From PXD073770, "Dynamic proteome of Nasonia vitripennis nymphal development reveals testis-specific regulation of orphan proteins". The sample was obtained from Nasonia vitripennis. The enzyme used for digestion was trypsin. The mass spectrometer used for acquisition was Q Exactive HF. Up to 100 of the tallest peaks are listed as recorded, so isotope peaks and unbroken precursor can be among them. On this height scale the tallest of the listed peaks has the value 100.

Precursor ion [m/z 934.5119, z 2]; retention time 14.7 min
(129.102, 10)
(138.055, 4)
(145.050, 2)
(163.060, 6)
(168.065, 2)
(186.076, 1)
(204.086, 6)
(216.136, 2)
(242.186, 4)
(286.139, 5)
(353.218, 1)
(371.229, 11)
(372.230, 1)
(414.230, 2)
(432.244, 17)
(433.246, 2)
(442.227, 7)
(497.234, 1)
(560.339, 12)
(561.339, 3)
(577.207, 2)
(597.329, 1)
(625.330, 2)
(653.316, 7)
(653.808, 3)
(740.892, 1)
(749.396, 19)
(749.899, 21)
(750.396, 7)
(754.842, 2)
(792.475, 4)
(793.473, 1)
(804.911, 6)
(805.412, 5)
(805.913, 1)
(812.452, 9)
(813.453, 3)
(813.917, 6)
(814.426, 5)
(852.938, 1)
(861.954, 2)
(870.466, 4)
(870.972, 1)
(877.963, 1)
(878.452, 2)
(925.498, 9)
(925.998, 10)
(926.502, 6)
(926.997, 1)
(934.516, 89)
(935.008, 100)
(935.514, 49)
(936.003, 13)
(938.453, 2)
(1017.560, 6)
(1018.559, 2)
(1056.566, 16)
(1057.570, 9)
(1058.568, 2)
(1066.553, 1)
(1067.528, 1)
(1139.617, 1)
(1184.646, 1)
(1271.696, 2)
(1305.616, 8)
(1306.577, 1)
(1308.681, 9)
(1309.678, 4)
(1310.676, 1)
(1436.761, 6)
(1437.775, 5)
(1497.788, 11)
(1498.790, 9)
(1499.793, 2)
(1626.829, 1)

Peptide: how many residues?
It contains 17 residues.

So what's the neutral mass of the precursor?
M = (m/z − 1.00728) × 2 = 1867.009 Da.

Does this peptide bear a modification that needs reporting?
Modifications to report: none.

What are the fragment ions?
y4 = 432.244 | y5 = 560.339 | y10 = 1056.566 | y11 = 1184.646 | y12 = 1271.696 | y14 = 1497.788 | y14++ = 749.396 | y15 = 1626.829 | y15++ = 813.917 | y16++ = 877.963 | b2 = 242.186 | b3 = 371.229 | b5 = 597.329 | b7 = 812.452 | b12 = 1308.681 | b13 = 1436.761 | y1-H2O = 129.102 | y2-H2O = 216.136 | y4-H2O = 414.230 | y14-NH3++ = 740.892 | y15-H2O++ = 804.911 | b3-H2O = 353.218 | b16-NH3++ = 852.938 | p-H2O++ = 925.498 | int GID = 286.139 | int PESK = 442.227 | int PNGID = 497.234 | int PNGIDK = 625.330 | b3 isotope = 372.230 | y4 isotope = 433.246 | y5 isotope = 561.339 | y14++ isotope = 749.899 | y14++ 2nd isotope = 750.396 | y15-H2O++ isotope = 805.412 | y15-H2O++ 2nd isotope = 805.913 | b7 isotope = 813.453 | y15++ isotope = 814.426 | p-H2O++ isotope = 925.998 | p-H2O++ 2nd isotope = 926.502 | p-H2O++ 3rd isotope = 926.997 | y10 isotope = 1057.570 | y10 2nd isotope = 1058.568 | b12 isotope = 1309.678 | b12 2nd isotope = 1310.676 | b13 isotope = 1437.775 | y14 isotope = 1498.790 | y14 2nd isotope = 1499.793

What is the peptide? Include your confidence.
* IKEPESKPNGIDKPTSK (prob. 99%)